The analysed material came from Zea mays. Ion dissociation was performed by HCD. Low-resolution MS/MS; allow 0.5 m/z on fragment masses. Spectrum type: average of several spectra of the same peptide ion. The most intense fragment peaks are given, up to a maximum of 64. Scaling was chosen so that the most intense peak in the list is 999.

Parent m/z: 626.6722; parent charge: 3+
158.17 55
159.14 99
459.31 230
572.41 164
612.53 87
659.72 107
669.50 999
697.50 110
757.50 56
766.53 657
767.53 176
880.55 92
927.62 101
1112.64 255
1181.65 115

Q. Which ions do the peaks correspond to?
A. 669.50 [y5], 766.53 [y6], 1112.64 [b10], 459.31 [y3], 767.53 [y6 isotope], 572.41 [y4], 1181.65 [y10], 697.50 [b6], 659.72 [y11 2+], 927.62 [b8], 880.55 [y7], 158.17 [y1-NH3]

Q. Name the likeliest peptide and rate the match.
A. GLLYLHTEANPPIFHR, high, 99%

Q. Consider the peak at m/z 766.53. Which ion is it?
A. That's y6 at m/z 766.53, in other words the last 6 residues (PPIFHR), charge 1+.

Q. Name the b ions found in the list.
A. b6, b8 and b10.

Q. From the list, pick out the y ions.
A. y3, y4, y5, y6, y7, y10 and y11.

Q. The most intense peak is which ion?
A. m/z 669.50 is due to y5, that is, the last 5 residues (PIFHR), charge 1+.